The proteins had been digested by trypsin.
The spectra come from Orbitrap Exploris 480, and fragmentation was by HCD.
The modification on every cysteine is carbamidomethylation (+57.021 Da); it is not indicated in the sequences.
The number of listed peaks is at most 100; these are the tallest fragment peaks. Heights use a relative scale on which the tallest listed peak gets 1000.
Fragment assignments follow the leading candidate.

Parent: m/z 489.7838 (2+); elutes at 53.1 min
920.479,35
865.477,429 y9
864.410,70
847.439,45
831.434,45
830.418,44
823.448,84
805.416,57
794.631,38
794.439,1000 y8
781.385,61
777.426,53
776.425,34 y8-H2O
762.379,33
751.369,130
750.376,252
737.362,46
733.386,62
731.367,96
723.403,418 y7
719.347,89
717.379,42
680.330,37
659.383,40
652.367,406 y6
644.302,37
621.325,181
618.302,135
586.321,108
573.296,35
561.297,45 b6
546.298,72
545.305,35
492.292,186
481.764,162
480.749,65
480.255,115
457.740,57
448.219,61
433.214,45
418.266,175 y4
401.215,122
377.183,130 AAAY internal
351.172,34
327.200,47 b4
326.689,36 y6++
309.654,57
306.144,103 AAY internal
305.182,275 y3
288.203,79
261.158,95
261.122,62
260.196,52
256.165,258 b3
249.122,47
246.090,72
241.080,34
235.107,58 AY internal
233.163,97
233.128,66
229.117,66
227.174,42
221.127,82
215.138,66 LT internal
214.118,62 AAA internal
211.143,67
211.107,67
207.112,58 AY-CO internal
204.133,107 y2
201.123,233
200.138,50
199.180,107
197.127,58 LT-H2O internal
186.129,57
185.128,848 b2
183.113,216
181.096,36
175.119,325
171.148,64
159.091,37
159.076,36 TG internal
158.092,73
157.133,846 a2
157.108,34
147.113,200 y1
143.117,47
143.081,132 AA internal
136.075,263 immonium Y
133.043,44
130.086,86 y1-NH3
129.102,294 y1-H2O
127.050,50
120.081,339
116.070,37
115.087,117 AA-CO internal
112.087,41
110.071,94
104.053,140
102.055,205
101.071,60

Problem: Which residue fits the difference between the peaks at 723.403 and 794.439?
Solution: A difference of 71.036 is observed; it matches alanine (A), residue mass 71.037.

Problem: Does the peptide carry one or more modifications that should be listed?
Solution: Negative.

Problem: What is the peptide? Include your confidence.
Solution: LAAAYALTGK [99%]

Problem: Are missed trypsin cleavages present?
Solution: Count: 0.

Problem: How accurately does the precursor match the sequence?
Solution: The theoretical value, m/z 489.7846, yields a relative error of -1.6 ppm.